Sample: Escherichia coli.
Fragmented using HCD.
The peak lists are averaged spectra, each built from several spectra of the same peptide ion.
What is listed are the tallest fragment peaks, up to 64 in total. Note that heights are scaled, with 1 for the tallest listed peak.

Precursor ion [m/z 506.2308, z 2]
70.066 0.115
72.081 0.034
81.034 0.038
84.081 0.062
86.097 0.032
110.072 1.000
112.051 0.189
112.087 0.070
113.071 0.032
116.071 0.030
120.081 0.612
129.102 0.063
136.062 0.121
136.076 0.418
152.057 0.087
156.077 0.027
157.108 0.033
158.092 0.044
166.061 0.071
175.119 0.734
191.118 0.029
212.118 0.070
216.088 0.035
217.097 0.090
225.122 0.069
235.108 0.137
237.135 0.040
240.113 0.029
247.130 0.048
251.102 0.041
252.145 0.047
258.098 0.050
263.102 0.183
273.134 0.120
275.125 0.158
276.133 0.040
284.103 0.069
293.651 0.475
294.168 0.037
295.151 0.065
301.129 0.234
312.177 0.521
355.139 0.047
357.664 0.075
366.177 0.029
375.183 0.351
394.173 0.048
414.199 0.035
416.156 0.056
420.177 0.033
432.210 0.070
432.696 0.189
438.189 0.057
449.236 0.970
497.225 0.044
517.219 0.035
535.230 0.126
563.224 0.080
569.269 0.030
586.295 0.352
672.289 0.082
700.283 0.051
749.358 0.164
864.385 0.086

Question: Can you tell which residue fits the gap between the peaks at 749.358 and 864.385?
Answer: The separation is 115.027, consistent with aspartate (D) at residue mass 115.027.

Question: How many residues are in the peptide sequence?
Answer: It has 7 residues.

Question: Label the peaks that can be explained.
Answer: 110.072 = imm(H); 112.087 = imm(R-NH3); 120.081 = imm(F); 136.076 = imm(Y); 157.108 = y(1)-H2O; 158.092 = y(1)-NH3; 175.119 = y(1); 235.108 = a(2); 247.130 = internal HH-CO; 263.102 = b(2); 273.134 = internal YH-CO; 275.125 = internal HH; 276.133 = internal HH 13C; 293.651 = y(4)(2+); 294.168 = y(2)-H2O; 295.151 = y(2)-NH3; 301.129 = internal YH; 312.177 = y(2); 375.183 = y(5)(2+); 416.156 = internal DYH; 432.210 = y(3)-NH3; 432.696 = y(6)(2+); 438.189 = internal YHH; 449.236 = y(3); 497.225 = parent-H2O(2+); 535.230 = a(4); 563.224 = b(4); 569.269 = y(4)-NH3; 586.295 = y(4); 672.289 = a(5); 700.283 = b(5); 749.358 = y(5); 864.385 = y(6)

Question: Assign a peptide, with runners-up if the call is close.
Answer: FDYHHHR (very high)

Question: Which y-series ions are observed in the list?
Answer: y1, y2, y3, y4, y5 and y6.

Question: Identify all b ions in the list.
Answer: b2, b4 and b5.

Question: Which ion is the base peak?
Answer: m/z 110.072 is identified as imm(H), representing the immonium ion of histidine.